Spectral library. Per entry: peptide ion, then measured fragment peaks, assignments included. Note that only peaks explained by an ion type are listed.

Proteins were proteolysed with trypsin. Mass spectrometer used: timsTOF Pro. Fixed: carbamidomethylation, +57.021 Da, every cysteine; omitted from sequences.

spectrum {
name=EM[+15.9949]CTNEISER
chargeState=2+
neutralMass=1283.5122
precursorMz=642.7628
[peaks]
> 259.071 (Intensität 13) b2-H2O
> 391.194 (Intensität 25) y3
> 419.102 (Intensität 11) b3-H2O
> 487.247 (Intensität 5) y4-NH3
> 504.275 (Intensität 49) y4
> 505.168 (Intensität 8) int(CTNE)
> 588.203 (Intensität 7) b5-CH4SO
> 633.318 (Intensität 27) y5
> 634.196 (Intensität 13) b5-H2O
> 730.338 (Intensität 7) y6-NH3
> 747.360 (Intensität 80) y6
> 763.232 (Intensität 5) b6-H2O
> 848.409 (Intensität 68) y7
> 991.422 (Intensität 9) y8-NH3
> 1008.441 (Intensität 100) y8
}
Posterior probability: 99%

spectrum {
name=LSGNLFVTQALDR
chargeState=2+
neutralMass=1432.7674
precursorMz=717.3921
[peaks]
> 240.133 (Intensität 5) b3-H2O
> 259.100 (Intensität 5) int(SGN)
> 355.157 (Intensität 5) b4-NH3
> 372.186 (Intensität 16) b4
> 403.225 (Intensität 4) y3
> 457.274 (Intensität 10) a5
> 467.263 (Intensität 4) b5-H2O
> 468.244 (Intensität 16) b5-NH3
> 474.266 (Intensität 9) y4
> 485.267 (Intensität 13) b5
> 531.801 (Intensität 3) y9++
> 584.313 (Intensität 3) y5-H2O
> 602.324 (Intensität 18) y5
> 614.330 (Intensität 4) b6-H2O
> 615.313 (Intensität 14) b6-NH3
> 703.371 (Intensität 76) y6
> 708.383 (Intensität 4) p-H2O++
> 708.877 (Intensität 7) p-NH3++
> 714.381 (Intensität 11) b7-NH3
> 802.438 (Intensität 86) y7
> 814.440 (Intensität 2) b8-H2O
> 949.508 (Intensität 100) y8
> 1062.593 (Intensität 24) y9
> 1233.653 (Intensität 10) y11
> 1303.661 (Intensität 3) y12-NH3
> 1320.691 (Intensität 7) y12
}
Posterior probability: 99%

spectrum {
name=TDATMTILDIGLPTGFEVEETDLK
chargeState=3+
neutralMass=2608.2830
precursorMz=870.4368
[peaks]
> 371.153 (Intensität 1) b4-H2O
> 389.164 (Intensität 2) b4
> 399.227 (Intensität 1) int(LDIG)
> 476.269 (Intensität 1) y4
> 502.197 (Intensität 4) b5-H2O
> 520.204 (Intensität 1) b5
> 532.239 (Intensität 3) int(PTGFE)
> 603.242 (Intensität 7) b6-H2O
> 605.318 (Intensität 3) y5
> 634.302 (Intensität 1) y11++
> 673.823 (Intensität 1) y12-H2O++
> 674.331 (Intensität 1) y12-NH3++
> 716.325 (Intensität 6) b7-H2O
> 734.352 (Intensität 10) b7
> 824.413 (Intensität 1) y15++
> 829.410 (Intensität 4) b8-H2O
> 833.422 (Intensität 7) y7
> 847.424 (Intensität 5) b8
> 864.773 (Intensität 1) p-NH3+++
> 881.943 (Intensität 2) y16++
> 944.437 (Intensität 3) b9-H2O
> 962.462 (Intensität 10) b9
> 1075.536 (Intensität 9) b10
> 1109.535 (Intensität 2) y9
> 1114.544 (Intensität 8) b11-H2O
> 1132.555 (Intensität 10) b11
> 1166.558 (Intensität 4) y10
> 1245.631 (Intensität 2) b12
> 1364.656 (Intensität 100) y12
> 1477.735 (Intensität 6) y13
}
Posterior probability: 99%

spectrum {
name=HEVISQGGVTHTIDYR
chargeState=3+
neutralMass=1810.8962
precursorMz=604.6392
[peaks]
> 239.114 (Intensität 9) a2
> 267.105 (Intensität 15) b2
> 338.180 (Intensität 100) y2
> 348.167 (Intensität 23) b3-H2O
> 366.175 (Intensität 25) b3
> 367.676 (Intensität 9) b7-NH3++
> 453.206 (Intensität 17) y3
> 453.221 (Intensität 11) y7++
> 467.220 (Intensität 6) int(HTID)
> 479.257 (Intensität 22) b4
> 566.287 (Intensität 33) b5
> 573.285 (Intensität 7) b11++
> 614.807 (Intensität 10) b12-H2O++
> 615.313 (Intensität 11) b12-H2O++ isotope
> 667.337 (Intensität 46) y5
> 677.317 (Intensität 10) b6-NH3
> 729.364 (Intensität 19) b14-NH3++
> 790.380 (Intensität 8) b8-H2O
> 804.403 (Intensität 72) y6
> 808.395 (Intensität 35) b8
> 905.445 (Intensität 28) y7
> 907.465 (Intensität 12) b9
> 1008.501 (Intensität 9) b10
> 1118.572 (Intensität 29) y10
> 1446.724 (Intensität 42) y13
}
Posterior probability: 99%

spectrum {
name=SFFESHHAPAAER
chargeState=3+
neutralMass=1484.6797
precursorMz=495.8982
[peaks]
> 209.103 (Intensität 5) int(HA)
> 304.164 (Intensität 4) y2
> 369.174 (Intensität 7) int(PAAE)
> 376.200 (Intensität 11) y7++
> 382.174 (Intensität 4) b3
> 501.210 (Intensität 11) int(FESH)
> 526.260 (Intensität 12) y5-NH3
> 543.286 (Intensität 100) y5
> 552.762 (Intensität 4) y10++
> 596.313 (Intensität 4) y6-H2O
> 614.326 (Intensität 65) y6
> 751.380 (Intensität 84) y7
> 870.442 (Intensität 4) y8-H2O
> 888.455 (Intensität 4) y8
> 1086.505 (Intensität 21) y10-H2O
}
Posterior probability: 98%